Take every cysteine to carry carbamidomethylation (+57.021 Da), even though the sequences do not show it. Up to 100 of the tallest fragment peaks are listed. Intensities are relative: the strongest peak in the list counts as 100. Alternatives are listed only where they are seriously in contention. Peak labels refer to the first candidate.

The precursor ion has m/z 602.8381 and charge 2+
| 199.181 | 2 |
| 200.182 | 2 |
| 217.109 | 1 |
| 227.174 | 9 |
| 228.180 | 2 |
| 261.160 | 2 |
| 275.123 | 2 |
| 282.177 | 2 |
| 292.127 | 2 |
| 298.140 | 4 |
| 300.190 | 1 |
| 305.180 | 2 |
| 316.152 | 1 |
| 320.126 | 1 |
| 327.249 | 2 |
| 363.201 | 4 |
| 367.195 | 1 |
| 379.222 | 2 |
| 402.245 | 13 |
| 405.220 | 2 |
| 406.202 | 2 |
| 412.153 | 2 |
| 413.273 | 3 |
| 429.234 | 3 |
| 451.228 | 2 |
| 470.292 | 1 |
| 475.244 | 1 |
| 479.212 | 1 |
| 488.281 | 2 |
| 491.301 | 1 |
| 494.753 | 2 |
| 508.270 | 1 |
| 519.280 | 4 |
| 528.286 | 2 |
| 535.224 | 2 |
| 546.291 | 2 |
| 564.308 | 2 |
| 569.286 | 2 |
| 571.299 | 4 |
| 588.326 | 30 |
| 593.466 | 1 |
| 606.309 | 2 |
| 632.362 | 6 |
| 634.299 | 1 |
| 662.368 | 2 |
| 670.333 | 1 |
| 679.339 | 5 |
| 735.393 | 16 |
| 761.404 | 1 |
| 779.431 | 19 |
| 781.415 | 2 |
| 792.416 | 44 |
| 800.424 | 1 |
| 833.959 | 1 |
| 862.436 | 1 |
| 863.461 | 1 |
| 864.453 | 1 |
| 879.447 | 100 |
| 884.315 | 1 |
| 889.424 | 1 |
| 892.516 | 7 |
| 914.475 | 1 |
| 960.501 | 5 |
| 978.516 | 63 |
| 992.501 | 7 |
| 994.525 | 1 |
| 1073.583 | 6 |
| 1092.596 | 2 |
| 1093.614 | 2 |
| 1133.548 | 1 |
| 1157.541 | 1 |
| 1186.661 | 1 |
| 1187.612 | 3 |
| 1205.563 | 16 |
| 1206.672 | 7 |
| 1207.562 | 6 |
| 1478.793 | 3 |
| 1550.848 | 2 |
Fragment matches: 402.245 -> y4, 588.326 -> y5 +W, 735.393 -> y6 +F, 792.416 -> y7 +G, 879.447 -> y8 +S, 978.516 -> y9 +V, 227.174 -> b2 +LL, 413.273 -> b4 +VS, 470.292 -> b5 +G, 571.299 -> y5-NH3, 960.501 -> y9-H2O, 1073.583 -> y10-H2O, 199.181 -> a2, 292.127 -> SGF internal, 300.190 -> LVS internal
Candidates:
1) LLVSGFWGVAR	99%
Error: -12.3 ppm
Explained intensity: 64%
Backbone bonds with an ion: 6 of 10
Organism: Homo sapiens
Residues the ladder does not order: G8-R11

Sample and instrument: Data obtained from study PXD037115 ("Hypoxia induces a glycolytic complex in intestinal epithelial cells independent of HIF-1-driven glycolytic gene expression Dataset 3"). Species: Homo sapiens. The sample: strain: Caco-2; material: cells. Cleaved with trypsin. Instrument used: Q Exactive. Note that fragments of known charge are reported as if singly charged.